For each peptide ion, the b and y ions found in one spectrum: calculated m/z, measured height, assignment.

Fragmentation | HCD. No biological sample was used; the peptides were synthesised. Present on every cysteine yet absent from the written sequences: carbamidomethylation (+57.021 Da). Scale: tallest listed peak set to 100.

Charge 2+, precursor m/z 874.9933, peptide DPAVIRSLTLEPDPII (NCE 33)
132.102 ... 1.00% y1
213.087 ... 40.99% b2
245.186 ... 11.00% y2
284.124 ... 27.00% b3
342.239 ... 100.00% y3
383.193 ... 14.00% b4
457.266 ... 9.00% y4
477.274 ... 4.00% b9++
496.277 ... 3.00% b5
533.816 ... 3.00% b10++
554.318 ... 42.99% y5
598.338 ... 5.00% b11++
646.864 ... 1.00% b12++
652.378 ... 6.00% b6
683.361 ... 6.00% y6
704.378 ... 1.00% b13++
739.410 ... 4.00% b7
752.904 ... 3.00% b14++
852.494 ... 16.00% b8
953.541 ... 18.01% b9
1066.625 ... 37.01% b10
1195.668 ... 99.02% b11
1253.710 ... 3.00% y11
1292.721 ... 29.00% b12
1366.794 ... 5.00% y12
1407.748 ... 58.98% b13
1465.862 ... 1.00% y13

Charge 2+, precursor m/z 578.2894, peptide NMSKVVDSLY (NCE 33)
182.081 ... 100.00% y1
246.091 ... 18.99% b2
295.165 ... 11.00% y2
333.123 ... 4.00% b3
461.218 ... 3.00% b4
560.286 ... 17.00% b5
659.354 ... 13.00% b6
774.381 ... 10.00% b7
823.456 ... 2.00% y7
861.413 ... 24.00% b8
910.488 ... 14.00% y8
974.498 ... 5.00% b9

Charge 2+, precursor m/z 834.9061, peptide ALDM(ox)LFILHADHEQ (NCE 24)
147.076 ... 72.71% y1
276.119 ... 9.09% y2
300.155 ... 18.18% b3
413.178 ... 27.27% y3
447.191 ... 27.27% b4
528.205 ... 18.18% y4
560.275 ... 27.27% b5
599.242 ... 36.35% y5
685.332 ... 36.35% y11++
697.350 ... 27.27% b12++
707.343 ... 36.35% b6
736.301 ... 72.71% y6
742.846 ... 63.62% y12++
761.872 ... 100.00% b13++
799.388 ... 9.09% y13++
820.427 ... 36.35% b7
849.385 ... 81.84% y7
933.511 ... 18.18% b8
962.469 ... 45.46% y8
1070.570 ... 18.18% b9
1109.537 ... 54.54% y9
1222.621 ... 18.18% y10
1256.634 ... 9.09% b11
1393.693 ... 9.09% b12
1522.736 ... 27.27% b13

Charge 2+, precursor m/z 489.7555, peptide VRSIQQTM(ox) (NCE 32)
166.053 ... 100.00% y1
256.177 ... 9.00% b2
267.101 ... 52.98% y2
292.679 ... 6.00% b5++
343.209 ... 8.00% b3
395.159 ... 3.00% y3
407.233 ... 3.00% b7++
456.293 ... 27.00% b4
584.352 ... 73.00% b5
712.410 ... 56.01% b6
813.458 ... 24.00% b7